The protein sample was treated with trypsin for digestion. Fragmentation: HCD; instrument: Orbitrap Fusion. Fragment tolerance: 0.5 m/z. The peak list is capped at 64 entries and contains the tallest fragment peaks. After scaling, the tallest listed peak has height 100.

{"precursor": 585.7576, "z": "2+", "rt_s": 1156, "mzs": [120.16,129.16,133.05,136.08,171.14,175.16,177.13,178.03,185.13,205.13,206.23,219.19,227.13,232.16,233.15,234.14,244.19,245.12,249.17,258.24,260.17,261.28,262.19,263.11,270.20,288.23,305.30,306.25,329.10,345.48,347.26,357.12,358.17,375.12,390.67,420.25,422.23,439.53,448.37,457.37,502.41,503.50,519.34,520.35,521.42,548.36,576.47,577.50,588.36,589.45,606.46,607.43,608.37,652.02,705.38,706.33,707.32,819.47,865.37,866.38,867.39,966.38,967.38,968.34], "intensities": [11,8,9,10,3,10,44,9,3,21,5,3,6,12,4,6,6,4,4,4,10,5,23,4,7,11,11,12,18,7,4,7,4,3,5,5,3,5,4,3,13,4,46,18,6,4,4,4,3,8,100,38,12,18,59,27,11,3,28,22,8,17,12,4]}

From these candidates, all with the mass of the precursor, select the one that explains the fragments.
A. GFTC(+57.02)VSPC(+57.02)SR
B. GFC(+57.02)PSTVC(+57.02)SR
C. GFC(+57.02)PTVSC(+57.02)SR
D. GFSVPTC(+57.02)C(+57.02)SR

A, i.e. GFTC(+57.02)VSPC(+57.02)SR.

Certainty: near certain
Annotated peaks: immonium F = 120.16 | y1 = 175.16 | a2 = 177.13 | b2 = 205.13 | y2-H2O = 244.19 | y2 = 262.19 | b3-H2O = 288.23 | b3 = 306.25 | y3 = 422.23 | y4 = 519.34 | y4 isotope = 520.35 | y5-H2O = 588.36 | y5 = 606.46 | y5 isotope = 607.43 | y6 = 705.38 | y6 isotope = 706.33 | y7 = 865.37 | y8 = 966.38 | y8 isotope = 967.38